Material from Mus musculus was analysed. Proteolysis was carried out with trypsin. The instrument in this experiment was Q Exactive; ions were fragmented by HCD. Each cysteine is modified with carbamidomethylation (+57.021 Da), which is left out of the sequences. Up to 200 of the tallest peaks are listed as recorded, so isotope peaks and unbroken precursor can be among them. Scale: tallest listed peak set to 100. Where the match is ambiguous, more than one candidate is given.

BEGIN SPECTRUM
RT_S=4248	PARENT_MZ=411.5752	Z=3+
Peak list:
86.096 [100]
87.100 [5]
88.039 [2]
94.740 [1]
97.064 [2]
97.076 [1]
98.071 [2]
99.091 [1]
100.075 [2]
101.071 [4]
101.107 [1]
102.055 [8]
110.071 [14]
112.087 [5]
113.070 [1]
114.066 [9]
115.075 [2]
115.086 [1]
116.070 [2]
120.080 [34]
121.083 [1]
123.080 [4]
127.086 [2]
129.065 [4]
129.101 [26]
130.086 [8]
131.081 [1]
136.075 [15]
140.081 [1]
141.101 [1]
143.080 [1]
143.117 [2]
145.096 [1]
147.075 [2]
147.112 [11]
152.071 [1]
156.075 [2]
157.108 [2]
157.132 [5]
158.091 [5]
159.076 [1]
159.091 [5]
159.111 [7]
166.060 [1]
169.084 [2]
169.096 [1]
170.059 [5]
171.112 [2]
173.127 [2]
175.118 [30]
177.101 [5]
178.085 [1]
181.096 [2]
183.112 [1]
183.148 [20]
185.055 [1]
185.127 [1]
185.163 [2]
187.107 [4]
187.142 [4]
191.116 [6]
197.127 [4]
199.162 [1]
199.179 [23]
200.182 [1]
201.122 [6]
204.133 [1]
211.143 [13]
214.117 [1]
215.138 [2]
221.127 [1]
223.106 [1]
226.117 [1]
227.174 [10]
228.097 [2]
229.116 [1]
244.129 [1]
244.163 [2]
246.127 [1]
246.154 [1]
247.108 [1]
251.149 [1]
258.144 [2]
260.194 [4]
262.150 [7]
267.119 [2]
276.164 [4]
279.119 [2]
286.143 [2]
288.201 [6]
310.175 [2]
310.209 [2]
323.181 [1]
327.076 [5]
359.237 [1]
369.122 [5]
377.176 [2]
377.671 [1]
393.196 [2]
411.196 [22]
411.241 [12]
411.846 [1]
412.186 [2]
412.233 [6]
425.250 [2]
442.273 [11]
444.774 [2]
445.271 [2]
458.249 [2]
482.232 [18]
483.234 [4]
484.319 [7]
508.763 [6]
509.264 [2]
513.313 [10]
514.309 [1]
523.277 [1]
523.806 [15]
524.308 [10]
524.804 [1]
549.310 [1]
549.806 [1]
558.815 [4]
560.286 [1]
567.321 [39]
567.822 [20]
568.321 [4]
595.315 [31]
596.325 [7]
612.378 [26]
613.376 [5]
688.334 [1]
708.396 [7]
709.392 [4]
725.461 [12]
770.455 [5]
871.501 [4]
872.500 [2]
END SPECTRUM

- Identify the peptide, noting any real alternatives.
  VSSATFRPVIR 0.99

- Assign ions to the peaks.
  86.096 Imm-L/I
567.321 y10²⁺
120.080 Imm-F
175.118 y1
567.822 y10²⁺ 13C
523.806 y9²⁺
524.308 y9²⁺ 13C
159.111 a2
484.319 y4
288.201 y2
158.091 y1-NH3
87.100 Imm-L/I 13C
112.087 Imm-R-NH3
770.455 y6-NH3
568.321 y10²⁺ 13C2
187.107 b2
558.815 y10-NH3²⁺
871.501 y7-NH3
157.108 y1-H2O
310.209 int PVI
872.500 y7-NH3 13C
444.774 y7²⁺
169.096 b2-H2O
121.083 Imm-F 13C

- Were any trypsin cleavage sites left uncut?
  Zero missed sites.

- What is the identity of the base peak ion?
  The peak at m/z 86.096 is Imm-L/I: the immonium ion of leucine or isoleucine.

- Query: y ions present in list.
  y1, y2, y4, y7, y9 and y10.

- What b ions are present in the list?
  b2.